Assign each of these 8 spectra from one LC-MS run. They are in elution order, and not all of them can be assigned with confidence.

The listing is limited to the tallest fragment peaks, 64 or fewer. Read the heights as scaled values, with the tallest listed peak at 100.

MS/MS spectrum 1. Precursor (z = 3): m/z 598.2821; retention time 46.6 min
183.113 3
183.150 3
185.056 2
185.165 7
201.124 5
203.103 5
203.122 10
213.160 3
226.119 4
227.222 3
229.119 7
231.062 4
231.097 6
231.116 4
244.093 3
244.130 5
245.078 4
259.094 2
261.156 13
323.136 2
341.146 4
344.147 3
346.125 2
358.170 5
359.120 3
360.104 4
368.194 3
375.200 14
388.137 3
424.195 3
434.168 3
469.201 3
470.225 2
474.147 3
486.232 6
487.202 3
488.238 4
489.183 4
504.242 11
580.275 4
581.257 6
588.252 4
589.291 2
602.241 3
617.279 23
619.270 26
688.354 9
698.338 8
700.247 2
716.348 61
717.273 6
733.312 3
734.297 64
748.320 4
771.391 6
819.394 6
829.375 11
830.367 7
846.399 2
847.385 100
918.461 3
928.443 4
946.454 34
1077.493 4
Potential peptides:
1) KTEEEVMVLDDQ(+0.98)NNK | good
2) KTEEEVMVLDDQN(+0.98)NK | speculative
Calculated monoisotopic mass: 1791.8197 Da
Protein match: Myosin-9 isoform X1 (myh9b, A0AC58J082)
Observed mass: 1791.824 Da
Marked peaks (best match): {"int(VL-CO)": 185.165, "int(EV-CO)": 201.124, "int(TE-CO)": 203.103, "int(VM-CO)": 203.122, "int(VL)": 213.160, "int(EV)": 229.119, "int(DD)": 231.062, "int(TE)": 231.097, "int(VM)": 231.116, "int(Q(+0.98)N)": 244.093, "y2-NH3": 244.130, "int(DQ(+0.98))": 245.078, "int(EE)": 259.094, "y2": 261.156, "int(LDD)": 344.147, "y3-NH3": 358.170, "int(DQ(+0.98)N)": 359.120, "int(DDQ(+0.98))": 360.104, "y3": 375.200, "int(EEE)": 388.137, "b7^2": 424.195, "b4-H2O": 470.225, "int(DDQ(+0.98)N)": 474.147, "y4-H2O": 486.232, "int(EEEV)": 487.202, "b4": 488.238, "int(TEEE)": 489.183, "y4": 504.242, "y10-NH3^2": 580.275, "y5-NH3": 602.241, "b5": 617.279, "y5": 619.270, "a6": 688.354, "b6-H2O": 698.338, "b6": 716.348, "y6-NH3": 717.273, "y6": 734.297, "a7": 819.394, "b7-H2O": 829.375, "b7-NH3": 830.367, "b7": 847.385, "a8": 918.461, "b8-H2O": 928.443, "b8": 946.454, "y9": 1077.493}

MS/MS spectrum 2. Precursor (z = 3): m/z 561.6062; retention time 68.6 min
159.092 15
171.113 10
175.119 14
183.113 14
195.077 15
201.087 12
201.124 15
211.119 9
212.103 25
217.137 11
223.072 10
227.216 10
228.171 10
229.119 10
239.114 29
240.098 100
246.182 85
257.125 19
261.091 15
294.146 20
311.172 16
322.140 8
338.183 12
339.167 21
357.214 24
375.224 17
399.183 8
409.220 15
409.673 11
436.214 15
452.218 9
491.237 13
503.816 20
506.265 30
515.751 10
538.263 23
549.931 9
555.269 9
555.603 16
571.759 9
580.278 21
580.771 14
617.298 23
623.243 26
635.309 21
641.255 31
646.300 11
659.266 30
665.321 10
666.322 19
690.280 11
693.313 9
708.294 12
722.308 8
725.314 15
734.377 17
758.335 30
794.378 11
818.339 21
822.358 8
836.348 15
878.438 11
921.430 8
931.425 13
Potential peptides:
1) QQVAEQQLVEMEVK plus an aluminium ion in place of three protons (+23.958 Da), site not determined | good
Protein match: Myosin-9 isoform X1 (myh9b, A0AC58J082)
Observed mass: 1681.797 Da
Marked peaks: {"int(VA)": 171.113, "int(AE)": 201.087, "int(EV-CO)": 201.124, "y2-H2O": 228.171, "int(EV)": 229.119, "b2-H2O": 239.114, "b2-NH3": 240.098, "y2": 246.182, "b2": 257.125, "int(ME)": 261.091, "b3-H2O": 338.183, "b3-NH3": 339.167, "y3-H2O": 357.214, "y3": 375.224, "b4-H2O": 409.220, "y7^2": 436.214, "y8-H2O^2": 491.237, "y4": 506.265, "b5-H2O": 538.263, "y9-H2O^2": 555.269, "precursor-H2O^3": 555.603, "y5-H2O": 641.255, "y5": 659.266, "b6-H2O": 666.322, "y6": 758.335, "b7-H2O": 794.378}

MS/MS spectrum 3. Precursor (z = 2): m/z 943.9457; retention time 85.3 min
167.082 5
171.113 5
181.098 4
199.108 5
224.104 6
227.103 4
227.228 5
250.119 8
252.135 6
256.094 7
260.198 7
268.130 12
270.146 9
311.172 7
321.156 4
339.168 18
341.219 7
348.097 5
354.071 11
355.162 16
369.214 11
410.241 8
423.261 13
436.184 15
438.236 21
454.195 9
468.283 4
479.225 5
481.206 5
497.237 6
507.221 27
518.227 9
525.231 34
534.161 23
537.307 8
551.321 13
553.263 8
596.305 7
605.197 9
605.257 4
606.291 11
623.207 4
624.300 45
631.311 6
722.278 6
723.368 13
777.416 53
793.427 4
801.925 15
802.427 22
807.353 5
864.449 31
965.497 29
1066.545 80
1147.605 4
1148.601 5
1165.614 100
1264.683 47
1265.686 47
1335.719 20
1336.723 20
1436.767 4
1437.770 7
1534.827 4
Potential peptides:
1) ADS(+79.97)PTAVVTTSPEQYIK | firm
Calculated monoisotopic mass: 1885.8710 Da
Protein match: Eukaryotic translation initiation factor 4E family member 1c isoform X1 (eif4e1c, A0AC58H109)
Observed mass: 1885.877 Da
Marked peaks: {"int(AV)": 171.113, "int(PT-H2O)": 181.098, "int(PT)": 199.108, "int(PE)": 227.103, "int(PTA-H2O)": 252.135, "b3-H3PO4": 256.094, "y2": 260.198, "int(PTA)": 270.146, "b3": 354.071, "int(PEQ)": 355.162, "int(PTAV)": 369.214, "y3": 423.261, "b5-H3PO4": 454.195, "int(PTAVV)": 468.283, "int(PEQY)": 518.227, "b6-H3PO4": 525.231, "b5-H2O": 534.161, "y4": 551.321, "b6-H2O": 605.197, "b6": 623.207, "b7-H3PO4": 624.300, "int(PEQYI)": 631.311, "b7": 722.278, "b8-H3PO4": 723.368, "y6": 777.416, "y15-H3PO4^2": 801.925, "y15-H3PO4^2+i": 802.427, "y7": 864.449, "y8": 965.497, "y9": 1066.545, "y10-H2O": 1147.605, "y10-H2O+i": 1148.601, "y10": 1165.614, "y11": 1264.683, "y11+i": 1265.686, "y12": 1335.719, "y12+i": 1336.723, "y13": 1436.767, "y13+i": 1437.770}

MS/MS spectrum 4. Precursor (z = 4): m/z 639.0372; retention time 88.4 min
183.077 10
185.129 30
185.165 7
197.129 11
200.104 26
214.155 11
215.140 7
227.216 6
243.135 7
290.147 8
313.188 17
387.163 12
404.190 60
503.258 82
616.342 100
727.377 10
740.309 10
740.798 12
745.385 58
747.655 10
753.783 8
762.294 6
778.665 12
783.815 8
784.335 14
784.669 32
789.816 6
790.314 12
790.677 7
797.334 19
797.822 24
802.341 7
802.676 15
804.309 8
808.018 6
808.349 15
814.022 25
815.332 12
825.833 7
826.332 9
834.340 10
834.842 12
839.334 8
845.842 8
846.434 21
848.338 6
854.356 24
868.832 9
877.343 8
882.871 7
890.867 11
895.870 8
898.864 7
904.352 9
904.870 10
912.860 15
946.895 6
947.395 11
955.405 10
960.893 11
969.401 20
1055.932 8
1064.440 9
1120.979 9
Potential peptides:
1) IAQLEEELEEEQNNTELVNDR with a calcium ion in place of two protons (+37.947 Da); the site is not settled | tentative
Observed mass: 2552.120 Da
Marked peaks: {"b2": 185.129, "int(AQ)": 200.104, "int(LE-CO)": 215.140, "int(LE)": 243.135, "y2": 290.147, "b3": 313.188, "y3-NH3": 387.163, "y3": 404.190, "y4": 503.258, "y5": 616.342, "y6-H2O": 727.377, "y6": 745.385, "y7": 846.434, "y17-NH3^2": 1055.932, "y17^2": 1064.440, "y18^2": 1120.979}

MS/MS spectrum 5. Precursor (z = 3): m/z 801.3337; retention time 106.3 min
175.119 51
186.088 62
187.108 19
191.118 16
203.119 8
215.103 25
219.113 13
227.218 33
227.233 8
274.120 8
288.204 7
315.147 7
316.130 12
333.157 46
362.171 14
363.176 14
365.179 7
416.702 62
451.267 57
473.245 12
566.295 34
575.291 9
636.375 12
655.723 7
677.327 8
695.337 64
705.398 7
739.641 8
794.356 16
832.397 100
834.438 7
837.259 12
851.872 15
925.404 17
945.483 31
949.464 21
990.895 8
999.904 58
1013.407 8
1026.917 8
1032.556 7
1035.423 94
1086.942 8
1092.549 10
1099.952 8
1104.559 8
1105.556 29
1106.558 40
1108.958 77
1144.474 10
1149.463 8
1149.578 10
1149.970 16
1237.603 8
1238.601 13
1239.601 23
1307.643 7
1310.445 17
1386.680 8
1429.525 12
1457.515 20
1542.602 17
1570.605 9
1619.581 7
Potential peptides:
1) NAFAC(+45.99)FDEEGTGFIHEDYLR plus a sodium ion in place of a proton (+21.982 Da), site not determined | tentative
Observed mass: 2400.979 Da
Marked peaks: {"y1": 175.119, "b2": 186.088, "int(AF-CO)": 191.118, "int(AF)": 219.113, "y2": 288.204, "b3-H2O": 315.147, "b3-NH3": 316.130, "b3": 333.157, "y6^2": 416.702, "y3": 451.267, "y7^2": 473.245, "y4": 566.295, "y9^2": 575.291, "y5-H2O": 677.327, "y5": 695.337, "y18^3": 739.641, "y6": 832.397, "y14^2": 851.872, "y15^2": 925.404, "y7": 945.483, "y16-H2O^2": 990.895, "y16^2": 999.904, "y17-NH3^2": 1026.917, "y17^2": 1035.423, "y8": 1092.549, "y18-H2O^2": 1099.952, "y18^2": 1108.958, "y19^2": 1144.474, "y9": 1149.578, "y11": 1307.643, "b12": 1310.445, "a13": 1429.525, "b13": 1457.515, "a14": 1542.602, "b14": 1570.605}

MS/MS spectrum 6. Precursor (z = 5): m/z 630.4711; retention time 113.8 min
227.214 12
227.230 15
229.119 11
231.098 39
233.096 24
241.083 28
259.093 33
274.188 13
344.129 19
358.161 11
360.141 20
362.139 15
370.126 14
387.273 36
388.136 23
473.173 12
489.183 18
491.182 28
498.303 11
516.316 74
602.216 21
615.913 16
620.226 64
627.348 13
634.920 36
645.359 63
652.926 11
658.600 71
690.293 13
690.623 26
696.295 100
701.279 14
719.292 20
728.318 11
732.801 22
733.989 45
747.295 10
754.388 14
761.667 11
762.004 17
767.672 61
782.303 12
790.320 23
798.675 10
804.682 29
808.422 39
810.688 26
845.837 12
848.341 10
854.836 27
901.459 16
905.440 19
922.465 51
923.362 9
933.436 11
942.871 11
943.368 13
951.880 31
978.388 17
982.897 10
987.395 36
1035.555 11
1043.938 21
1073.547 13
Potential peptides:
1) MTEEEVETLLAGHEDANGC(+45.99)INYEELVR and a calcium ion in place of two protons (+37.947 Da), position not fixed by the fragments | tentative
Observed mass: 3147.319 Da
Marked peaks: {"int(EV)": 229.119, "int(TE)": 231.098, "b2": 233.096, "int(EE-H2O)": 241.083, "int(EE)": 259.093, "y2": 274.188, "b3-H2O": 344.129, "int(EEV)": 358.161, "int(TEE)": 360.141, "b3": 362.139, "int(EEE-H2O)": 370.126, "y3": 387.273, "int(EEE)": 388.136, "b4-H2O": 473.173, "int(TEEE)": 489.183, "b4": 491.182, "y4-H2O": 498.303, "y4": 516.316, "b5-H2O": 602.216, "y15^3": 615.913, "b5": 620.226, "y5-H2O": 627.348, "y16^3": 634.920, "y5": 645.359, "y17^3": 658.600, "y18^3": 696.295, "b6-H2O": 701.279, "b6": 719.292, "y19^3": 733.989, "y20^3": 767.672, "y13^2": 790.320, "y6": 808.422, "y21^3": 810.688, "y14-H2O^2": 845.837, "b7": 848.341, "y14^2": 854.836, "y7-NH3": 905.440, "y7": 922.465, "y15^2": 923.362, "y16-H2O^2": 942.871, "y16-NH3^2": 943.368, "y16^2": 951.880, "y17-H2O^2": 978.388, "b18^2": 982.897, "y17^2": 987.395, "y8": 1035.555, "y18^2": 1043.938}

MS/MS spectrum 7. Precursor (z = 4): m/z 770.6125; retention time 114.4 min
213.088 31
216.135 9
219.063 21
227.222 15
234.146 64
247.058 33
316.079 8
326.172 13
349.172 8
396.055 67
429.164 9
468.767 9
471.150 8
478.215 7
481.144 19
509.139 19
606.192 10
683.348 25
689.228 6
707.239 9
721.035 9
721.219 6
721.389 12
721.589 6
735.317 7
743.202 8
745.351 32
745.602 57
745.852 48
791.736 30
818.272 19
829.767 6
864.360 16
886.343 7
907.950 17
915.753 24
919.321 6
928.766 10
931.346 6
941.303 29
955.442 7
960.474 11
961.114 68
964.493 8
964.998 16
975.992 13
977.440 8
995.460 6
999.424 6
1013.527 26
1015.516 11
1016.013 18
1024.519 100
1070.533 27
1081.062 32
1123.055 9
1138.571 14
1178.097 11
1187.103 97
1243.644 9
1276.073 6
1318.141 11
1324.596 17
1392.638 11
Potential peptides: unidentified
Observed mass: 3078.421 Da

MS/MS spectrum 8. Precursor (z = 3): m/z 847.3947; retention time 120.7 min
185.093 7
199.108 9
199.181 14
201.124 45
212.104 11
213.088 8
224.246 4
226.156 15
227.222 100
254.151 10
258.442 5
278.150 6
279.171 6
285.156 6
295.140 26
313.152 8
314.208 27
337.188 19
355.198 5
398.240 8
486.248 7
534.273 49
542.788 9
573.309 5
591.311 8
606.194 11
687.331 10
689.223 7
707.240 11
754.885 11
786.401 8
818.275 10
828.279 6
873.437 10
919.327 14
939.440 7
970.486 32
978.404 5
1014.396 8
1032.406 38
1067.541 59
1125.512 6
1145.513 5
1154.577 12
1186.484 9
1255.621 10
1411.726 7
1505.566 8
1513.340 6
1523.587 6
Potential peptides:
1) TPPC[+45.9877]C[+45.9877]LPDIPGVTSPPSVTVN[-17.0265]NEK | speculative
2) TPPC[+45.9877]C[+45.9877]LPDIPGVTSPPSVTVNN[-17.0265]EK | speculative
Observed mass: 2539.162 Da
Marked peaks (best match): {"int(SP)": 185.093, "b2": 199.108, "int(VT)": 201.124, "int(PD)": 213.088, "int(PGV)": 254.151, "b3-H2O": 278.150, "int(PGVT)": 355.198, "y10^2": 534.273, "int(PPC[+45.9877]C[+45.9877]L)": 606.194, "y6": 687.331, "b6-H2O": 689.223, "b6": 707.240, "y15^2": 754.885, "y7": 786.401, "y8": 873.437, "b8": 919.327, "y9": 970.486, "b9-H2O": 1014.396, "b9": 1032.406, "y10": 1067.541, "y11": 1154.577, "b11": 1186.484, "y12": 1255.621, "y14": 1411.726}

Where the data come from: Source species: Danio rerio. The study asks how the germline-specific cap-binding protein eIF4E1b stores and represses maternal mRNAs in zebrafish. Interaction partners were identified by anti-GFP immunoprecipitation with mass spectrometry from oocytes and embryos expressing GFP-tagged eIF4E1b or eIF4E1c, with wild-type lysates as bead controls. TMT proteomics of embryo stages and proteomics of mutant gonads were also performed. Digestion was done with trypsin. Fragmentation: HCD.